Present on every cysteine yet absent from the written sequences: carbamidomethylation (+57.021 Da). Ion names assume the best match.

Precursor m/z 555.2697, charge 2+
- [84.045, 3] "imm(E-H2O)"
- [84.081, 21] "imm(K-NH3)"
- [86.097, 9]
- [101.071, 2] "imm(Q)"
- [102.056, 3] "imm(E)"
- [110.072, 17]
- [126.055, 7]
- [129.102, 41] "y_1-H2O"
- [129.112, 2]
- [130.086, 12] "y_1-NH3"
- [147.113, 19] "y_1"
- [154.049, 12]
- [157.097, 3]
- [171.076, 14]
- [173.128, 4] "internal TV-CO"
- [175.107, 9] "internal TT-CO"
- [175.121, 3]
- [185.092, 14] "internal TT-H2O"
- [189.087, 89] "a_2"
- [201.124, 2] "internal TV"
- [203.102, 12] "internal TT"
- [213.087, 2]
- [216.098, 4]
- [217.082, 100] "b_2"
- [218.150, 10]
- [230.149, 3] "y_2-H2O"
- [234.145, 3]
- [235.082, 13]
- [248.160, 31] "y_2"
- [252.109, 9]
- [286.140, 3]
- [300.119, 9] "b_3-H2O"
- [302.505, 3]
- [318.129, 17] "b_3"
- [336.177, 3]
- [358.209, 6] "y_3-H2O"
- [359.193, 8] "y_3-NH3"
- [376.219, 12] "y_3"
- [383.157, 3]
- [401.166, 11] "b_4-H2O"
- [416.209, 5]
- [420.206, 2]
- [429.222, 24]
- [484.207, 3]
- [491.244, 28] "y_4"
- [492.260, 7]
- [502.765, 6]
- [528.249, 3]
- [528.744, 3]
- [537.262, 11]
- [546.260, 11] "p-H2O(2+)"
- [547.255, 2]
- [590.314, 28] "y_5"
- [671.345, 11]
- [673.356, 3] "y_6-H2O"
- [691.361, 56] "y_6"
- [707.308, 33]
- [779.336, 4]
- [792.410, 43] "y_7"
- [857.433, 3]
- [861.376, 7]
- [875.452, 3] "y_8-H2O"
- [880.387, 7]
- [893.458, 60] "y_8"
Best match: SETTTVDQTK, 99%
Modified residues: none
Theoretical neutral mass: 1108.5248 Da
Precursor mass error: +0.0 ppm
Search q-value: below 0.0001
Source protein: NADH dehydrogenase [ubiquinone] 1 beta subcomplex subunit 11, mitochondrial (103317220, A0A7M7HF70)
Protein positions: 43-52
Organism: Nasonia vitripennis
Order taken from the database: S1-E2

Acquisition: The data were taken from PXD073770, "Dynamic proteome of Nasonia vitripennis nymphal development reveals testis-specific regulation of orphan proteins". Material from Nasonia vitripennis was analysed. The digesting enzyme was trypsin. The instrument in this experiment was Q Exactive HF.